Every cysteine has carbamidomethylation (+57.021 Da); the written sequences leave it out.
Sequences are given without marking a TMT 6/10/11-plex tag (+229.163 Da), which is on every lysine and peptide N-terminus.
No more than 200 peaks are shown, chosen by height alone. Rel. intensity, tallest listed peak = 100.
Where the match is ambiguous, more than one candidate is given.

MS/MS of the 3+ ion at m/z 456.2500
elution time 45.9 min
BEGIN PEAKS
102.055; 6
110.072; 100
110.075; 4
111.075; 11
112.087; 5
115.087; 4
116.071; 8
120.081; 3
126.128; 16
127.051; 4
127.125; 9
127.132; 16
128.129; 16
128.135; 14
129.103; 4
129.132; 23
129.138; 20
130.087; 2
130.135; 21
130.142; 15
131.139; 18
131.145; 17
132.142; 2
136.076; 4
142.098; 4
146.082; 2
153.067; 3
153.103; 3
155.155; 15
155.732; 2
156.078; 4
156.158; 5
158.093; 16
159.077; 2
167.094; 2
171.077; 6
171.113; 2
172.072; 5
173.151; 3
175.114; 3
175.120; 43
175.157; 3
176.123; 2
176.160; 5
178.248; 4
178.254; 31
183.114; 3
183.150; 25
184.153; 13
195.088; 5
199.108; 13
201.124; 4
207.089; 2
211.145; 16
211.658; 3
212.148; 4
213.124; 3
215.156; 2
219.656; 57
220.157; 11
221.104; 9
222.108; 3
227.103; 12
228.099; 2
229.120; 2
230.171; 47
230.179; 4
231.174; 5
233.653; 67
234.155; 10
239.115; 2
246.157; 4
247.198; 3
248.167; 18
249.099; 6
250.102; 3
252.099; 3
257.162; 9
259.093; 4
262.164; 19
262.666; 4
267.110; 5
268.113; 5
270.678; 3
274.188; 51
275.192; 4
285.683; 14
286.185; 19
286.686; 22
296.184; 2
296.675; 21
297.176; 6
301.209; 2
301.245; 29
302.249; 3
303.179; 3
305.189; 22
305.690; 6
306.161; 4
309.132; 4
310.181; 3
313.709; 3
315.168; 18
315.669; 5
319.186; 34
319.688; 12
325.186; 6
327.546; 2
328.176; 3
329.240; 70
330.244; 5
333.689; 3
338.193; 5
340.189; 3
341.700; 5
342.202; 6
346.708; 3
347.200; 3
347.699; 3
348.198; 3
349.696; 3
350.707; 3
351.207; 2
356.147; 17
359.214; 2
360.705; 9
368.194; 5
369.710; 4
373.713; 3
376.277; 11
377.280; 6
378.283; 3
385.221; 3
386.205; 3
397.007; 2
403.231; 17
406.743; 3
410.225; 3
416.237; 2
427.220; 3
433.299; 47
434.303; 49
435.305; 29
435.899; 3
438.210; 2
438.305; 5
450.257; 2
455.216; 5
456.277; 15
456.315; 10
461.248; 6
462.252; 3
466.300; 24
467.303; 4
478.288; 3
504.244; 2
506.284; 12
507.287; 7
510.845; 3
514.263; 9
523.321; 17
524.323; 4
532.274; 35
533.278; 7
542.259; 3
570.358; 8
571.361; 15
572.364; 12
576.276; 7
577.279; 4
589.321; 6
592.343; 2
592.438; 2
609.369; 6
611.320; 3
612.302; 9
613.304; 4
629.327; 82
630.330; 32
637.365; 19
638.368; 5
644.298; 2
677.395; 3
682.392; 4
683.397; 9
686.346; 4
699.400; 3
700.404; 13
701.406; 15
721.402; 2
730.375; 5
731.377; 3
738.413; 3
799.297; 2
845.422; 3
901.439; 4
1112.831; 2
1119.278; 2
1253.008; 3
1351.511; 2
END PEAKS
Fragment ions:
* 175.120 = y1
* 274.188 = y2
* 403.231 = y3
* 532.274 = y4
* 629.327 = y5
* 315.168 = y5++
* 730.375 = y6
* 901.439 = y8
* 329.240 = b1
* 466.300 = b2
* 233.653 = b2++
* 523.321 = b3
* 262.164 = b3++
* 637.365 = b4
* 319.186 = b4++
* 738.413 = b5
* 369.710 = b5++
* 158.093 = y1-NH3
* 257.162 = y2-NH3
* 385.221 = y3-H2O
* 386.205 = y3-NH3
* 514.263 = y4-H2O
* 611.320 = y5-H2O
* 612.302 = y5-NH3
* 306.161 = y5-H2O++
* 310.181 = b4-H2O++
* 360.705 = b5-H2O++
* 301.245 = a1
* 438.305 = a2
* 609.369 = a4
* 167.094 = internal-HG-CO
* 171.113 = internal-TP-CO
* 172.072 = internal-GN
* 195.088 = internal-HG
* 199.108 = internal-TP
* 201.124 = internal-EV-CO
* 227.103 = internal-PE
* 229.120 = internal-EV
* 259.093 = internal-EE
* 309.132 = internal-HGN
* 356.147 = internal-PEE
* 455.216 = internal-PEEV
* 102.055 = imm(E)
* 110.072 = imm(H)
* 112.087 = imm(R-NH3)
* 230.171 = whole tag
* 126.128 = tag reporter
* 127.125 = tag reporter
* 127.132 = tag reporter
* 128.129 = tag reporter
* 128.135 = tag reporter
* 129.132 = tag reporter
* 129.138 = tag reporter
* 130.135 = tag reporter
* 130.142 = tag reporter
* 131.139 = tag reporter
* 131.145 = tag reporter
* 111.075 = imm(H) M+1
* 132.142 = tag reporter M+1
* 176.123 = y1 M+1
* 231.174 = whole tag M+1
* 234.155 = b2++ M+1
* 262.666 = b3++ M+1
* 275.192 = y2 M+1
* 302.249 = a1 M+1
* 315.669 = y5++ M+1
* 319.688 = b4++ M+1
* 330.244 = b1 M+1
* 467.303 = b2 M+1
* 524.323 = b3 M+1
* 533.278 = y4 M+1
* 613.304 = y5-NH3 M+1
* 630.330 = y5 M+1
* 638.368 = b4 M+1
* 731.377 = y6 M+1
Best candidate: VHGNTPEEVR
Estimated confidence: almost certain
Runners-up: none in contention
Mods: only the fixed ones | Molecular formula: C55[13C]4H96N17[15N]O19 | Mass error: +5.7 ppm | Share of listed intensity explained: 57% | From protein: NADPH-dependent FMN reductase (Dhaf_2588, B8FVA6) | Protein positions: 155-164 | Protein's organism: Desulfitobacterium hafniense | Measured neutral mass: 1365.728 Da | Stretches of unproven order: none

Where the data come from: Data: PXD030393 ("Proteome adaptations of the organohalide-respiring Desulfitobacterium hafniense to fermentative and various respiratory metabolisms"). The sample was taken from Desulfitobacterium hafniense DCB-2. Conditions of this sample: strain: DCB-2; material: cells; extract: OFF-Gel peptide fraction; fraction: 05. enzyme=trypsin. The measurements used Orbitrap Fusion Lumos as the mass spectrometer and HCD for fragmentation.